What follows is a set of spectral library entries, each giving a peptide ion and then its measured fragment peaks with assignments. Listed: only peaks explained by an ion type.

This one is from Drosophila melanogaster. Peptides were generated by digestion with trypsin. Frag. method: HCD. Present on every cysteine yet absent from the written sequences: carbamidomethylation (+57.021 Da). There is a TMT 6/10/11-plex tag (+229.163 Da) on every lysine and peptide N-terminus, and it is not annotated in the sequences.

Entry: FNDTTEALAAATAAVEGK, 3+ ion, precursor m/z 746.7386
120.081	100 <F immonium>
226.119	11 <internal-AAT-H2O>
230.170	75 <tag ion>
244.130	10 <internal-AAT>
376.277	34 <y1>
433.298	37 <y2>
562.341	39 <y3>
661.410	25 <y4>
707.359	9 <b4>
732.446	30 <y5>
790.396	13 <b5-H2O>
803.485	11 <y6>
808.405	12 <b5>
937.449	27 <b6>
1008.487	76 <b7>
1121.568	13 <b8>
Confidence: confident, 99%

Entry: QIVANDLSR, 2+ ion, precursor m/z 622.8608
158.092	40 <y1-NH3>
175.119	58 <y1>
230.170	100 <tag ion>
301.114	18 <internal-AND>
330.234	19 <a1>
358.228	58 <b1>
375.236	41 <y3>
471.313	54 <b2>
570.382	25 <b3>
774.409	13 <y7>
870.487	25 <b6>
Confidence: probable, 95%

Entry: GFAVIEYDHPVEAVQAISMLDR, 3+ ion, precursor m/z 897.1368
110.072	100 <H immonium>
120.081	15 <F immonium>
136.076	20 <Y immonium>
169.134	23 <internal-PV-CO>
175.119	27 <y1>
197.129	12 <internal-PV>
200.103	5 <internal-QA>
201.124	6 <internal-IS>
228.135	5 <internal-VQ>
229.119	6 <internal-VE>
230.170	27 <tag ion>
235.119	4 <internal-HP>
287.192	5 <b1>
326.172	11 <internal-PVE>
397.209	11 <internal-PVEA>
406.266	5 <a2>
434.261	10 <b2>
505.299	25 <b3>
576.372	8 <a4>
604.367	40 <b4>
621.302	6 <y5>
631.326	8 <b9++>
717.451	22 <b5>
734.387	5 <y6>
793.909	5 <b12++>
794.410	6 <b12++ M+1>
805.426	8 <y7>
846.495	25 <b6>
933.484	11 <y8>
1009.560	6 <b7>
1032.553	8 <y9>
1103.588	11 <y10>
1124.585	38 <b8>
1232.633	12 <y11>
1331.701	8 <y12>
1428.755	25 <y13>
Confidence: confident, 99%

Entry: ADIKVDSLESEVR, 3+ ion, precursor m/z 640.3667
112.087	8 <R-NH3 immonium>
158.093	25 <y1-NH3>
173.129	18 <internal-SL-CO>
175.119	79 <y1>
201.124	12 <internal-SL>
217.082	11 <internal-ES>
230.170	61 <tag ion>
257.161	22 <y2-NH3>
273.213	14 <a1>
274.188	100 <y2>
301.208	14 <b1>
416.236	60 <b2>
443.793	22 <b4++>
490.263	32 <y4>
493.327	7 <b5++>
529.320	9 <b3>
550.841	88 <b6++>
585.350	11 <b7-H2O++>
594.357	37 <b7++>
634.364	9 <p-H2O+++>
650.899	19 <b8++>
695.892	8 <y10++>
715.421	36 <b9++>
749.931	12 <b10-H2O++>
752.435	45 <y11++>
758.938	30 <b10++>
809.951	8 <y12++>
814.454	9 <b11-H2O++>
819.423	75 <y7>
823.456	22 <b11++>
934.449	17 <y8>
1033.518	19 <y9>
Confidence: confident, 99%